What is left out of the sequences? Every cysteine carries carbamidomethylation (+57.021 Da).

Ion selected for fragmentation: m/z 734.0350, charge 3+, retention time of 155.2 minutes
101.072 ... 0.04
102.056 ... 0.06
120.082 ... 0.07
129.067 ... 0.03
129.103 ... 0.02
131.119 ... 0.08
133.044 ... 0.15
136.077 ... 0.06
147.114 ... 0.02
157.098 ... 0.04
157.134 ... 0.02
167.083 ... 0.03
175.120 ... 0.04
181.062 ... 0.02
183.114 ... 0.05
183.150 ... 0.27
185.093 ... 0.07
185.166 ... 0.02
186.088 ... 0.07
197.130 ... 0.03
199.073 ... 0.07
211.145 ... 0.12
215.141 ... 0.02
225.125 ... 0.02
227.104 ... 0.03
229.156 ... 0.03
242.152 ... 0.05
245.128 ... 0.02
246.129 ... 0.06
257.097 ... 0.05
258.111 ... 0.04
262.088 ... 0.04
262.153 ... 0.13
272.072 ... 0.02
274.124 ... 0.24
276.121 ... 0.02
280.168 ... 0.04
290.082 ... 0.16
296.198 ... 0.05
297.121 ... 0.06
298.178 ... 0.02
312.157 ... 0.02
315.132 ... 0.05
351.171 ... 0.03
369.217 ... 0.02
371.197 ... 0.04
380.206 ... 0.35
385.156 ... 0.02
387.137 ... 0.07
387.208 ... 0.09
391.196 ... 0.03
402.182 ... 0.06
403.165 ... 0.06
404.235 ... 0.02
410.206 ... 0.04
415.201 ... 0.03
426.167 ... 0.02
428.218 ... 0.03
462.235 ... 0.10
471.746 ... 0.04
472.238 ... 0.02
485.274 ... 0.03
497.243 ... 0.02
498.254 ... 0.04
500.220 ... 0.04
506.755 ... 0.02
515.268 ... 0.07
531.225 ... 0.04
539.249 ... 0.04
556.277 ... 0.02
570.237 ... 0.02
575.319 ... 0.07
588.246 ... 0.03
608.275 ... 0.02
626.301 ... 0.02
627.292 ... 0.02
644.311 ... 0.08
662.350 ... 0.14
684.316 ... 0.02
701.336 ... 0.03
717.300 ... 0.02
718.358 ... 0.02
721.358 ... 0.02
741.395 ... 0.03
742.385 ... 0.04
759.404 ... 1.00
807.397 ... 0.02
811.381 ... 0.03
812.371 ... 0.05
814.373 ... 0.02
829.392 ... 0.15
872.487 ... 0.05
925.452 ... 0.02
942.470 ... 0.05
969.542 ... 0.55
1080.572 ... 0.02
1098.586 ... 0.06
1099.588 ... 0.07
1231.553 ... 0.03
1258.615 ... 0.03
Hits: {"LCLQQ[Deamidated]GQLCEPLPSLAESR": "90%", "LCLQ[Deamidated]QGQLCEPLPSLAESR": "5%"}
Backbone bonds with an ion: 17 of 18 | From protein: Nicotinate phosphoribosyltransferase (NAPRT, Q6XQN6) | Location: 476-494 | Protein's organism: Homo sapiens | Precursor neutral mass: 2199.083 Da | Residues the ladder does not order: L1-C2
Peak identities, assuming the first: 759.404 y7 | 969.542 y9 | 380.206 y7^2+ | 183.150 internal-PL-CO | 274.124 b2 | 290.082 internal-CE | 829.392 b7 | 133.044 immonium C(cam) | 662.350 y6 | 262.153 y2 | 211.145 internal-PL | 462.235 y4 | 387.208 b3 | 644.311 b5 | 515.268 b4 | 575.319 y5 | 1099.588 y10 isotope | 186.088 internal-GQ | 387.137 internal-CEP | 185.093 internal-PS | 402.182 internal-CLQ | 1098.586 y10 | 102.056 immonium E | 403.165 internal-LCE | 246.129 a2 | 942.470 b8 | 812.371 b7-NH3 | 872.487 y8 | 242.152 internal-LQ | 315.132 internal-QQ[Deamidated]G | 175.120 y1 | 101.072 immonium Q | 371.197 y7-H2O^2+ | 742.385 y7-NH3 | 531.225 internal-CLQQ[Deamidated] | 157.098 internal-PS-CO | 262.088 internal-CE-CO | 500.220 internal-LCEP | 280.168 internal-LPS-H2O | 258.111 internal-QQ[Deamidated] | 701.336 b6 | 741.395 y7-H2O | 485.274 y9^2+ | 1231.553 b10 | 391.196 y3 | 428.218 internal-LQQ[Deamidated]G | 1258.615 y11 | 167.083 internal-PS-H2O | 227.104 internal-EP | 811.381 b7-H2O | 245.128 y2-NH3 | 385.156 internal-LCE-H2O | 925.452 b8-NH3 | 369.217 internal-PSLA | 298.178 internal-LPS | 626.301 b5-H2O | 1080.572 y10-H2O | 272.072 internal-CE-H2O

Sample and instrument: Species: Homo sapiens. Experimental condition: method: Q Exactive, LC-MS/MS. Cleavage enzyme: trypsin. Peptides were fragmented with HCD.